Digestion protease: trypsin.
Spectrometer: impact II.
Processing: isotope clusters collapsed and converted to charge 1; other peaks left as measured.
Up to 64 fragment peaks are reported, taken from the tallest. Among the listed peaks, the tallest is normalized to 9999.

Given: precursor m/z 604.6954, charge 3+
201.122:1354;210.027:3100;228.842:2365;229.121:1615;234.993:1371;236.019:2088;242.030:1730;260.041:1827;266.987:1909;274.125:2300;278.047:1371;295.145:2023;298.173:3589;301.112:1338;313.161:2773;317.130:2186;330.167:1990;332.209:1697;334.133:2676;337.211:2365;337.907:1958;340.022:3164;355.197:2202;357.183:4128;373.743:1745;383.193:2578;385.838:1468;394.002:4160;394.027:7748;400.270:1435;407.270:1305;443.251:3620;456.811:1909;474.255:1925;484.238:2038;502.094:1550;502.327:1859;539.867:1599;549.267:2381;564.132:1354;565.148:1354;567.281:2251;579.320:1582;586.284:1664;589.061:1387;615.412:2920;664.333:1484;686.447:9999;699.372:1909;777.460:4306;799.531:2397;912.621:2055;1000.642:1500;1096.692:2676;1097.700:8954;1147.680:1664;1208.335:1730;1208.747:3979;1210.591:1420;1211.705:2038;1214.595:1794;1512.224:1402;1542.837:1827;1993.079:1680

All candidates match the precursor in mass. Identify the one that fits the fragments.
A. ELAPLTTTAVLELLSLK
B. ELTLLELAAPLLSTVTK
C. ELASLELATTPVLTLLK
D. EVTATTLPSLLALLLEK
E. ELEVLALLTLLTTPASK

D: EVTATTLPSLLALLLEK. In terms of matched b and y ions, the counts are 0 for A, 0 for B, 0 for C, 10 for D and 1 for E.

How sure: 99%
Labelled peaks: y(4) 502.327; y(5) 615.412; y(6) 686.447; y(7) 799.531; y(7)^2+ 400.270; y(8) 912.621; y(8)^2+ 456.811; y(10) 1096.692; b(2) 229.121; b(3) 330.167; b(4)-18 383.193; b(5)-18 484.238; a(2) 201.122